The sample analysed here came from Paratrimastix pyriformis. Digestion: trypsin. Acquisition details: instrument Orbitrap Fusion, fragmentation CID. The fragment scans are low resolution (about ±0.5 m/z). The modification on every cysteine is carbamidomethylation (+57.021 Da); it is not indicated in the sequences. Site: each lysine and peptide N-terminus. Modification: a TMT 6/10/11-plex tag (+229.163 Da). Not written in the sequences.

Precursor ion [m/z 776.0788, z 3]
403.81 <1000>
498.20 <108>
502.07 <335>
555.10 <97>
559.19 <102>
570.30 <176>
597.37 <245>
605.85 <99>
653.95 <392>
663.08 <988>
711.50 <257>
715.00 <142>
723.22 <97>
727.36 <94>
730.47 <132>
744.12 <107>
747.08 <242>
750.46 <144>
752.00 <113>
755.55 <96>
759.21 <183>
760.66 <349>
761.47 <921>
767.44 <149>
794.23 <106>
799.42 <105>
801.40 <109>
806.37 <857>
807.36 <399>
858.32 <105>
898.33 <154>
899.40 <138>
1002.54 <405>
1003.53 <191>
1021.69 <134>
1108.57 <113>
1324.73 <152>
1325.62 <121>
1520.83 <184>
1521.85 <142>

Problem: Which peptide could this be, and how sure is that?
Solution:
* HMLTDAPLTDPVPADM[+15.9949]K [high]

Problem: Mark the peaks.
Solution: 403.81 y5++; 498.20 b2 or b7++; 502.07 y7++; 555.10 b8++; 559.19 y8++; 653.95 b10-H2O++; 663.08 b10++; 711.50 b11++; 715.00 y11++; 750.46 y12++; 752.00 b12-H2O++; 760.66 b12++; 806.37 y5; 807.36 y5 M+1; 858.32 y14++; 898.33 b6; 1002.54 y7; 1003.53 y7 M+1; 1108.57 b8; 1324.73 b10; 1325.62 b10 M+1; 1520.83 b12; 1521.85 b12 M+1

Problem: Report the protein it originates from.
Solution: F/Y-rich N-terminus family protein (PAPYR_6236, A0ABQ8UIT3), residues 167 to 183.

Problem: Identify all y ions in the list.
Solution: y5, y7, y8, y11, y12 and y14.

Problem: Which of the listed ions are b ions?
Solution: b6, b8, b10, b11 and b12.

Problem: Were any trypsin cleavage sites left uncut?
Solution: No site was missed.